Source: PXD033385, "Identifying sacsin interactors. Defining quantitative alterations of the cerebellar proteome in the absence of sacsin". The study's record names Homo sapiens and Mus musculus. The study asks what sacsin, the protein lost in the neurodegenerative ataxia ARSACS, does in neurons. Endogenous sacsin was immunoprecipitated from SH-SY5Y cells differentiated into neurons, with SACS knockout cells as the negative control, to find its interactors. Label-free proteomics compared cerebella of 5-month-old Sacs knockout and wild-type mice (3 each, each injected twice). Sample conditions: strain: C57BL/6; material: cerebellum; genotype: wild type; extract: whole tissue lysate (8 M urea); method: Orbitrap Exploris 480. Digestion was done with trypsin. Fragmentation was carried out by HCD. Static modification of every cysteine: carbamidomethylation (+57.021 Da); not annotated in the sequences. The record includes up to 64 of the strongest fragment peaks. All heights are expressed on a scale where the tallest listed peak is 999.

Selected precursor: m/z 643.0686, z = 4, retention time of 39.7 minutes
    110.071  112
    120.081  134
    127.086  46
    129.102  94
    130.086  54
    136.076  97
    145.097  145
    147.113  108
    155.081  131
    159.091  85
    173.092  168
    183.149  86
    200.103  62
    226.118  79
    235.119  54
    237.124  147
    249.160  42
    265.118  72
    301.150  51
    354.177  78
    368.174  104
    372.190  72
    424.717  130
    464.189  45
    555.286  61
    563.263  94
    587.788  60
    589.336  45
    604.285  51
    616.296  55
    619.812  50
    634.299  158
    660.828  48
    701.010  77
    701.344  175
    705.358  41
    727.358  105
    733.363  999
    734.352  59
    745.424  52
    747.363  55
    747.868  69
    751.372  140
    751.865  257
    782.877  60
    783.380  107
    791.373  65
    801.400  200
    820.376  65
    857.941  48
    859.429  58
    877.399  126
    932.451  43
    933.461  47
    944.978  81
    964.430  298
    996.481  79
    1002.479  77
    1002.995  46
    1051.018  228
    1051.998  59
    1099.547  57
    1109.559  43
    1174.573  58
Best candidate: ATAGAPPDSSLVTYELHSRPEQDK
Est. probability: 99%
Alternatives: n/a
Molecular formula: C110H173N31O40
Calculated mass: 2568.2456 Da
Cleavages seen: 17 of 23
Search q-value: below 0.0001
From protein: Dynactin subunit 2 (Dctn2, Q99KJ8)
Residues: 195-218
Taxon: Mus musculus
Fragment matches:
H immonium	110.07
y1-18	129.10
y1-17	130.09
Y immonium	136.08
a2	145.10
y1	147.11
b2-18	155.08
b2	173.09
int AGA	200.10
b3-18	226.12
int TY-28	237.12
int TY	265.12
b4	301.15
b5-18	354.18
b5	372.19
y9^2+	555.29
y5	616.30
y10^2+	619.81
y18^3+	701.01
y11^2+	701.34
b21^3+	727.36
y19^3+	733.36
y12^2+	751.87
y13^2+	801.40
y14^2+	857.94
y7	859.43
y16^2+	944.98
y8	996.48
y17^2+	1002.48
y18^2+	1051.02
y19^2+	1099.55
y9	1109.56